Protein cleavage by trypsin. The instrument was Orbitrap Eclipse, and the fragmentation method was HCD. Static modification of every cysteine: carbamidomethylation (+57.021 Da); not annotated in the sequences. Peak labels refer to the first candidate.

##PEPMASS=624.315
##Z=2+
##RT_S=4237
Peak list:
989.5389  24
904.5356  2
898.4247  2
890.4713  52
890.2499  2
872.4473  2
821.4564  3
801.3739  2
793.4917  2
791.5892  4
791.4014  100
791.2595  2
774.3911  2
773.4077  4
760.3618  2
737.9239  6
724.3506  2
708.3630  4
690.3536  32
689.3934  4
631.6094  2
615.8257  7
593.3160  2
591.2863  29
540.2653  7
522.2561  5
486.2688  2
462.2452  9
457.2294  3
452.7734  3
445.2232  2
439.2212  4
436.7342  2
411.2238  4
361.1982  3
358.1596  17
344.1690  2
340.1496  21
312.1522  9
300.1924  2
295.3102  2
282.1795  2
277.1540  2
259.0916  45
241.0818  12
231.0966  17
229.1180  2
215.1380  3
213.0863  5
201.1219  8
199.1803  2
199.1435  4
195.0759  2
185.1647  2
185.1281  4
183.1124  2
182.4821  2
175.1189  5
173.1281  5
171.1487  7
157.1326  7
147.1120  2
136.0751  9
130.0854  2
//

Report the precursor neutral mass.
Applying (m/z − 1.00728) × 2 yields 1246.615 Da.

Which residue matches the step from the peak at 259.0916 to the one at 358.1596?
A gap of 99.0680 fits valine (V), residue mass 99.0684.

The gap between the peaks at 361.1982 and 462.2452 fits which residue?
For a gap of 101.0470, the match is threonine (T), with residue mass 101.0477.

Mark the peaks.
y_1 +R (175.12), y_2 +W (361.20), y_3 +T (462.25), y_4 +E (591.29), y_5 +V (690.35), y_6 +T (791.40), y_7 +V (890.47), y_8 +V (989.54), b_2 +EE (259.09), b_3 +V (358.16), b_4 +V (457.23), y_2-17 (344.17), y_3-17 (445.22), y_7-18^2+ (436.73), y_8-18^2+ (486.27), b_2-18 (241.08), b_3-18 (340.15), b_4-18 (439.22), b_5-18 (540.27), a_2 (231.10), VV-28 internal (171.15), VT-28 internal (173.13), VT-18 internal (183.11), VV internal (199.14), VT internal (201.12), EV internal (229.12), VVT-18 internal (282.18), VVT internal (300.19)

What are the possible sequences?
EEVVTVETWR
Posterior probability: 0.99

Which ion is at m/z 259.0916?
Ion b_2 is the peak at m/z 259.0916: the first 2 residues (EE), charge 1+.

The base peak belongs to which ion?
mz=791.4014; ion=y_6; description=the last 6 residues (TVETWR), charge 1+

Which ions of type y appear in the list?
y1, y2, y3, y4, y5, y6, y7 and y8.

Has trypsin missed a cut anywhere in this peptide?
No.